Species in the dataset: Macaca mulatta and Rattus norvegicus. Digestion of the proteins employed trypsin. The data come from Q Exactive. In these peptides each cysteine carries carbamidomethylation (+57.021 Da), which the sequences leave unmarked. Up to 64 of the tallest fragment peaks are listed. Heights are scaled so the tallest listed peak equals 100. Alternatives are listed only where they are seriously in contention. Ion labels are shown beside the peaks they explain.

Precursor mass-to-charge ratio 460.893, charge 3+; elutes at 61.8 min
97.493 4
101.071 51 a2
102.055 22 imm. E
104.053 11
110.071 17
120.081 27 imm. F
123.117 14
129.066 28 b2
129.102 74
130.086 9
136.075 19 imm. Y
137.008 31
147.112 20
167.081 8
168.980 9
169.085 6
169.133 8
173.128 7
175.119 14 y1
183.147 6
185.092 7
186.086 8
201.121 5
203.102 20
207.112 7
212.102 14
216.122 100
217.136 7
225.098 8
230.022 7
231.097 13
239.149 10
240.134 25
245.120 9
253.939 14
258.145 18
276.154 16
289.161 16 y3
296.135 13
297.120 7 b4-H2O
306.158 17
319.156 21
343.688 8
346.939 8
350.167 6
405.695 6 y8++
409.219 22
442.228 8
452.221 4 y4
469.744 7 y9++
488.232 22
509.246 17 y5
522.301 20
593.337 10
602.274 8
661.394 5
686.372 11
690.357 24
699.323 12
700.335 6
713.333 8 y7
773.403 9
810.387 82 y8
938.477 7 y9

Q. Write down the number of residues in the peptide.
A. Its length is 14 residues.

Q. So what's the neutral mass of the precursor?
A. Take the m/z, subtract 1.00728, multiply what remains by 3, and you get 1379.657 Da.

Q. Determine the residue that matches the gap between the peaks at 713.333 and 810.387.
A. Peak-to-peak difference 97.054; matches proline (P), residue mass 97.053.

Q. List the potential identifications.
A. GAEGQKPGFGYGGR - almost certain
Further peaks fit a co-eluting peptide: HSAILASPNPDEK [z=3] - 147.112 (y1) | 225.098 (b2) | 276.154 (y2) | 296.135 (b3) | 409.219 (b4) | 488.232 (y4) | 522.301 (b5) | 593.337 (b6) | 602.274 (y5)